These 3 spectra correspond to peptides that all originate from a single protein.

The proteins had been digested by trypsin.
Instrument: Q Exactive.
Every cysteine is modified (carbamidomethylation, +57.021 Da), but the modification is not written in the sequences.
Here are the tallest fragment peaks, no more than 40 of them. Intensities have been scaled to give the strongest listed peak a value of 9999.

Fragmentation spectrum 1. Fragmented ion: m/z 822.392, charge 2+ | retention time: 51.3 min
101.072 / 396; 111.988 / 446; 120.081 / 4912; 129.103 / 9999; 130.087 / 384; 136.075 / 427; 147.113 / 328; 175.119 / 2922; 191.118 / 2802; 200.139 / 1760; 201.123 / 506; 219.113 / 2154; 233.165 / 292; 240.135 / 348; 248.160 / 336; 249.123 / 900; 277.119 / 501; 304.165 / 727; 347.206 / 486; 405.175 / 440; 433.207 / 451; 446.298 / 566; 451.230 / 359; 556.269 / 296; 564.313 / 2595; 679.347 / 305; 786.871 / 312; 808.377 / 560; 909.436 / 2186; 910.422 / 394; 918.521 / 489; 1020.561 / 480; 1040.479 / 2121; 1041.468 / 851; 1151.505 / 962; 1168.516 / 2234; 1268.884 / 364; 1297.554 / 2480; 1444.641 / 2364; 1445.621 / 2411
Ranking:
1. AKFEQMTEDLFER (99%)
Fragment matches:
120.081,imm(F)
175.119,y1
564.313,y4
1297.554,y10
1444.641,y11
1168.516,y9
909.436,y7
1040.479,y8
200.139,b2
1151.505,y9-NH3
249.123,int(FE-CO)
304.165,y2
808.377,y6
277.119,int(FE)
347.206,b3
405.175,int(FEQ)
101.072,imm(Q)
451.230,y3
786.871,y12++
679.347,y5

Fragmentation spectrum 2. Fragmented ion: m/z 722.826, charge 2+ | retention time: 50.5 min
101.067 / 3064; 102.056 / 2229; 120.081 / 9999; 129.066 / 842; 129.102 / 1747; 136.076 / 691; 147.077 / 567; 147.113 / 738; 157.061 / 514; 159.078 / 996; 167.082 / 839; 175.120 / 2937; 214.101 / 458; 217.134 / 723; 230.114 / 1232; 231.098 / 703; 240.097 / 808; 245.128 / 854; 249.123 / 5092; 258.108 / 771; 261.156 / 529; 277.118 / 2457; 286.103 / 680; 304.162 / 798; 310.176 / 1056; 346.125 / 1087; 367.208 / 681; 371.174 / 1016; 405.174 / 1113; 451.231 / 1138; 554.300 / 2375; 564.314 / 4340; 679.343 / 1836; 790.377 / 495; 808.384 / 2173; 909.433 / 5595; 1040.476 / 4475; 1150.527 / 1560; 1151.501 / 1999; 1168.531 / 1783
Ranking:
1. FEQMTEDLFER (99%)
Fragment matches:
120.081,imm(F)
909.433,y7
249.123,a2
1040.476,y8
564.314,y4
175.120,y1
277.118,b2
102.056,imm(E)
808.384,y6
1151.501,y9-NH3
679.343,y5
1168.531,y9
1150.527,y9-H2O
230.114,int(EQ-CO)
451.231,y3
405.174,b3
346.125,int(TED)
240.097,int(EQ-H2O)
304.162,y2
258.108,int(EQ)
231.098,int(TE)
790.377,y6-H2O

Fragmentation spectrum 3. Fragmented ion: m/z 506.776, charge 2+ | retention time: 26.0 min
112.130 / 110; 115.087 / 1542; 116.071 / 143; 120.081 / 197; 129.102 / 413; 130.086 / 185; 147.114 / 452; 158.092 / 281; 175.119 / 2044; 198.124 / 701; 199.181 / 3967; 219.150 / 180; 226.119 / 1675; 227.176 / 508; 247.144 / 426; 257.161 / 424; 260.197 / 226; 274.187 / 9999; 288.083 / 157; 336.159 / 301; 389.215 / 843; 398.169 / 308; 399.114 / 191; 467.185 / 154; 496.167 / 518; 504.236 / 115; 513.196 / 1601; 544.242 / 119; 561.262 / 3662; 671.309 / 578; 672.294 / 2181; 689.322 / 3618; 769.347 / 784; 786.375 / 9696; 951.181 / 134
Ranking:
1. IIPQGDDVR (99%)
Fragment matches:
274.187,y2
786.375,y7
199.181,a2
561.262,y5
689.322,y6
672.294,y6-NH3
175.119,y1
226.119,int(PQ)
513.196,int(PQGDD)
389.215,y3
769.347,y7-NH3
198.124,int(PQ-CO)
671.309,y6-H2O
227.176,b2
257.161,y2-NH3
398.169,int(PQGD)
336.159,y6-H2O++
158.092,y1-NH3
288.083,int(GDD)
504.236,y4

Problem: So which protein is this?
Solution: Chaperone protein DnaK (dnaK, S6A8V5, Treponema pedis).

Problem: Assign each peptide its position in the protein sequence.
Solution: IIPQGDDVR (91-99), AKFEQMTEDLFER (297-309), FEQMTEDLFER (299-309).

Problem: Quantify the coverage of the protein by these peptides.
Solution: covered=22; length=646 residues; coverage=3%